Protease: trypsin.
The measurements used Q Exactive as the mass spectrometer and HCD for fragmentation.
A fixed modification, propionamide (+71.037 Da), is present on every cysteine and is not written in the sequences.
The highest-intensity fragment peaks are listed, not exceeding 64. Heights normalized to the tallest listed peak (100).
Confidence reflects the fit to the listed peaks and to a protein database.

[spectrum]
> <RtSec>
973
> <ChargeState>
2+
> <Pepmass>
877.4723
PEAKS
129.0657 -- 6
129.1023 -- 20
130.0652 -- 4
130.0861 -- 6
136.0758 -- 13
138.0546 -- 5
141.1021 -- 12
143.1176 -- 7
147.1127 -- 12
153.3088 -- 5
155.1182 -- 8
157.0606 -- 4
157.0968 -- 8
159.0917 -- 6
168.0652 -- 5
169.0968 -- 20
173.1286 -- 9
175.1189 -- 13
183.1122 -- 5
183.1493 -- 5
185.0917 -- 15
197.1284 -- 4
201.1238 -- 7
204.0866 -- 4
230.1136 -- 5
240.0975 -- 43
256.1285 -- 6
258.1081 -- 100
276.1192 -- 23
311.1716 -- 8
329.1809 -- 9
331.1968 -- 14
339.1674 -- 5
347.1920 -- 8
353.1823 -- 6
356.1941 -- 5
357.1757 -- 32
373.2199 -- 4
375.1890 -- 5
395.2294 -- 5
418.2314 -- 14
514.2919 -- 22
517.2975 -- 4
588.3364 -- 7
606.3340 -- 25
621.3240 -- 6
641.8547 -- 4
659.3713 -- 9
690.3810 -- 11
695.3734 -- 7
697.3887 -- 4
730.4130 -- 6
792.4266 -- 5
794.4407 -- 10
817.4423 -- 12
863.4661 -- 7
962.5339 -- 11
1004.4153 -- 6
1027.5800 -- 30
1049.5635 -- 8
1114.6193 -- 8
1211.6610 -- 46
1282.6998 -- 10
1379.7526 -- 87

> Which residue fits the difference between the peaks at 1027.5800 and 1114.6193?
The residue mass of serine (S) is 87.0320, which matches the gap of 87.0393.

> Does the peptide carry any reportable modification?
None.

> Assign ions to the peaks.
y1 +K = 147.1127 | y3 +PS = 331.1968 | y4 +S = 418.2314 | y5 +V = 517.2975 | y6 +A = 588.3364 | y7 +A = 659.3713 | y8 +A = 730.4130 | y9 +S = 817.4423 | y11 +PL = 1027.5800 | y11^2+ = 514.2919 | y12 +S = 1114.6193 | y13 +P = 1211.6610 | y13^2+ = 606.3340 | y14 +A = 1282.6998 | y14^2+ = 641.8547 | y15 +P = 1379.7526 | y15^2+ = 690.3810 | b3 +SST = 276.1192 | b4 +V = 375.1890 | y1-H2O = 129.1023 | y1-NH3 = 130.0861 | b2-H2O = 157.0606 | b3-H2O = 258.1081 | b4-H2O = 357.1757 | a4 = 347.1920 | int. PA-CO = 141.1021 | int. PS-CO = 157.0968 | int. PA = 169.0968 | int. TV-CO = 173.1286 | int. TV-H2O = 183.1122 | int. PS = 185.0917 | int. VP = 197.1284 | int. TV = 201.1238 | int. SAA = 230.1136 | int. APS = 256.1285 | int. AAVS = 329.1809 | int. PAPS = 353.1823 | int. PSPL = 395.2294

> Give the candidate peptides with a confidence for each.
{"SSTVPAPSPLSAAAVSPSK": "very strong"}